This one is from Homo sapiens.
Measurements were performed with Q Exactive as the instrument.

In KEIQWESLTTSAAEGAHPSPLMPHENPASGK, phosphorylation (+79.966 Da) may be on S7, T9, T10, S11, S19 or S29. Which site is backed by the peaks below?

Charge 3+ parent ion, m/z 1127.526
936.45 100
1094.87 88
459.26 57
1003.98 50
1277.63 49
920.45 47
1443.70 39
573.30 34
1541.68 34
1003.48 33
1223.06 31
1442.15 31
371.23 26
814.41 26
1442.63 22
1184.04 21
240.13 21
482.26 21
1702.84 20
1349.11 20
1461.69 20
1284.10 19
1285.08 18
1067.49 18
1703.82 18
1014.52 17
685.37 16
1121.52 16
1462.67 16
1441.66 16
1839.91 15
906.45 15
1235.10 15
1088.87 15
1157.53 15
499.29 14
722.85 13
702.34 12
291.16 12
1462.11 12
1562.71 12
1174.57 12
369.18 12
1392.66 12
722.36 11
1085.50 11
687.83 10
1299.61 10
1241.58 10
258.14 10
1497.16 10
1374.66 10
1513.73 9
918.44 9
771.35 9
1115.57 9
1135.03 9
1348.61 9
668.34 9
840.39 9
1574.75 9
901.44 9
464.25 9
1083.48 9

Ion(s) b17(2+) at 920.45, y14 at 1541.68 and b16 at 1702.84: match for S19, no match for S11. Fits S19, not T10: b17(2+) at 920.45, y14 at 1541.68 and b16 at 1702.84. The observation of b17(2+) at 920.45, y14 at 1541.68 and b16 at 1702.84 is consistent with S19 and inconsistent with T9. The answer is S19, corresponding to KEIQWESLTTSAAEGAHPS(+79.97)PLMPHENPASGK.

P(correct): 0.99
Matched peaks: y9 936.45, parent-98(3+) 1094.87, y5 459.26, b19-98(2+) M+1 1003.98, y12 1277.63, b17(2+) 920.45, y14-98 1443.70, y6 573.30, y14 1541.68, b19-98(2+) 1003.48, b22(2+) 1223.06, y27(2+) M+1 1442.15, b3 371.23, b6 814.41, y27(2+) M+2 1442.63, y23(2+) 1184.04, b2-18 240.13, b4-17 482.26, b16 1702.84, y26(2+) M+1 1349.11, b26(2+) 1461.69, y25(2+) 1284.10, y10 1067.49, b16 M+1 1703.82, b8 1014.52, b5 685.37, parent-18(3+) 1121.52, y27(2+) 1441.66, b17 1839.91, y25-98(2+) 1235.10, b21(2+) 1157.53, b4 499.29, y14-98(2+) M+1 722.85, y7 702.34, y3 291.16, y27-98(2+) 1392.66, y14-98(2+) 722.36, b12(2+) 687.83, y26-98(2+) 1299.61, b2 258.14, y28-17(2+) 1497.16, b12 1374.66, y9-18 918.44, y14(2+) 771.35, b9 1115.57, y23-98(2+) 1135.03, y26(2+) 1348.61, b5-17 668.34, b14 1574.75, b7 901.44